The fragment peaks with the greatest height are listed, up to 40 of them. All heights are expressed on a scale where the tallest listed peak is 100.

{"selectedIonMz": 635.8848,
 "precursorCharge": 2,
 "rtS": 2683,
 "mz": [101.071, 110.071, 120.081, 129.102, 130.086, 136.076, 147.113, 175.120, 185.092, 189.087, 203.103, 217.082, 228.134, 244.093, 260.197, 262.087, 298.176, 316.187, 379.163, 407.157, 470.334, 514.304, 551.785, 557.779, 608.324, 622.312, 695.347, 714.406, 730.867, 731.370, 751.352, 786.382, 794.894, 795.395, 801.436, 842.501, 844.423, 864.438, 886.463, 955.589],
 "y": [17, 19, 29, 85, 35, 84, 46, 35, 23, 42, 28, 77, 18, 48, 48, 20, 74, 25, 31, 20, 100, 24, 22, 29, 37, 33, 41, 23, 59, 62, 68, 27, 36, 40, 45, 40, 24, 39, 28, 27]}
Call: TTLIKEDPLLK, firm
Molecular formula: C58H103N13O18 | Cleavages seen: 7 of 10 | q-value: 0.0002 | Source protein: Hepatocyte growth factor (HGF, Q9BH09) | Position in protein: 46-56 | Observed mass: 1269.755 Da | Residues whose order the peaks leave open: E6-D7, P8-L9
Assignments: 129.102 -> y1-H2O, 130.086 -> y1-NH3, 147.113 -> y1, 185.092 -> b2-H2O, 203.103 -> b2, 260.197 -> y2, 298.176 -> b3-H2O, 316.187 -> b3, 470.334 -> y4, 714.406 -> y6, 801.436 -> b7, 842.501 -> y7, 955.589 -> y8
Probably co-isolated: AGDYIEFHYR (2+, m/z 635.80): 175.120 -> y1, 244.093 -> b3, 407.157 -> b4, 622.312 -> y4, 751.352 -> y5, 864.438 -> y6

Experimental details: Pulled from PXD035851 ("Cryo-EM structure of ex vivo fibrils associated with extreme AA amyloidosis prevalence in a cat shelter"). Sample from Felis catus. Sample conditions: strain: domestic short hair; material: kidney; health: AA amyloidosis with renal failure; setting: animal shelter. Protease for the digest: trypsin. Acquisition: HCD on Q Exactive.